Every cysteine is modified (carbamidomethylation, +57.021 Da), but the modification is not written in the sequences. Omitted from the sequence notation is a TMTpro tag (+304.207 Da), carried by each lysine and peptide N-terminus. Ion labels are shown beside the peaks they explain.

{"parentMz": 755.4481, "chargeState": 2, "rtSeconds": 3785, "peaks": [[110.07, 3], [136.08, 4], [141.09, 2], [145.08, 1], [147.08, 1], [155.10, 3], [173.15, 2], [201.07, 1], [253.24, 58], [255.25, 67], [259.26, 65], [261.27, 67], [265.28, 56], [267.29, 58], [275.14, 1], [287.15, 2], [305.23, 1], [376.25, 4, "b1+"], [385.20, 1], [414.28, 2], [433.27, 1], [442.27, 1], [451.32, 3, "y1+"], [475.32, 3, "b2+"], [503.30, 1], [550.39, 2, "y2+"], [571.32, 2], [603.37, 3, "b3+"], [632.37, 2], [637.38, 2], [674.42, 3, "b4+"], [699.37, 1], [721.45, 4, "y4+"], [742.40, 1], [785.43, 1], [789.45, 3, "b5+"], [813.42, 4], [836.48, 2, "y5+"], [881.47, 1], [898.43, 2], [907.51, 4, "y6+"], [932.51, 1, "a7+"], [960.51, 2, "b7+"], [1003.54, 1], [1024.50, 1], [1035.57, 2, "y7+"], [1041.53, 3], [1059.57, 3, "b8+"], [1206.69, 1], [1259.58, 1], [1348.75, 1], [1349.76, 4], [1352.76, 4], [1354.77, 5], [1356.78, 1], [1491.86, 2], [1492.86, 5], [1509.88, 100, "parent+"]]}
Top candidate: AVQADGNVK
How sure: fairly confident
Error: +0.6 ppm
Explained intensity: 24%
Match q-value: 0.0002
Residues whose order the peaks leave open: G6-N7

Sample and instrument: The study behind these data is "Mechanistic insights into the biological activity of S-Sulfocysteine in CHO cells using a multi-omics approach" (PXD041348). The analysed material came from Cricetulus griseus. The sample: run type: fraction series; strain: CHO-K1 GS; material: cells; extract: tryptic peptides, high pH reversed-phase fraction; fraction: fraction 2. Protease for the digest: trypsin. Instrument: timsTOF Pro.